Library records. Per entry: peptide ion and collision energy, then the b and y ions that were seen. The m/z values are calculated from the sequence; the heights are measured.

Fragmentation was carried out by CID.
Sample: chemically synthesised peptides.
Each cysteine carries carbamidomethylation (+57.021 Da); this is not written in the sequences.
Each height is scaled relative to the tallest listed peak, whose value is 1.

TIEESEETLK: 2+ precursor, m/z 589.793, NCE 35
215.1390 0.180 b2
260.1969 0.020 y2
344.1816 0.050 b3
361.2445 0.030 y3
473.2242 0.070 b4
482.7271 0.050 y8^2+
490.2871 0.050 y4
539.2692 0.020 y9^2+
560.2562 0.020 b5
619.3297 0.050 y5
689.2988 0.010 b6
706.3618 0.130 y6
818.3414 0.020 b7
835.4044 0.190 y7
919.3891 0.010 b8
964.4470 1.000 y8
1032.4731 0.010 b9

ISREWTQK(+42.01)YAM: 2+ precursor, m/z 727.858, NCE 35
221.0954 0.020 y2
357.2245 0.050 b3
384.1588 0.050 y3
387.2007 0.120 b6^2+
485.2286 0.020 y7^2+
486.2671 0.030 b4
536.2827 0.070 b8^2+
549.7499 0.020 y8^2+
554.2643 0.120 y4
617.8144 0.340 b9^2+
627.8004 0.050 y9^2+
653.3329 1.000 b10^2+
671.3165 0.060 y10^2+
672.3464 0.130 b5
682.3229 0.080 y5
773.3940 0.090 b6
783.3705 0.040 y6
901.4526 0.130 b7
969.4499 0.030 y7
1071.5582 0.240 b8
1098.4924 0.030 y8
1234.6215 0.120 b9
1254.5936 0.010 y9
1305.6586 0.030 b10

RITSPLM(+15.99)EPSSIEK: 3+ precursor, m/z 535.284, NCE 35
270.1924 0.020 b2
276.1554 0.050 y2
278.1661 0.170 b5^2+
330.6818 0.240 y6^2+
334.7081 0.130 b6^2+
371.2401 0.040 b3
389.2395 0.020 y3
395.2031 0.050 y7^2+
408.2258 1.000 b7^2+
458.2722 0.260 b4
468.7208 0.500 y8^2+
472.7471 0.890 b8^2+
476.2715 0.040 y4
521.2735 0.070 b9^2+
555.3250 0.030 b5
563.3035 0.070 y5
564.7896 0.020 b10^2+
573.7892 0.140 y10^2+
608.3055 0.030 b11^2+
617.3052 0.020 y11^2+
660.3563 0.750 y6
664.8476 0.070 b12^2+
667.8290 0.020 y12^2+
668.4090 0.650 b6
729.3689 0.190 b13^2+
789.3989 0.620 y7
815.4444 0.080 b7
936.4343 0.270 y8
944.4870 0.110 b8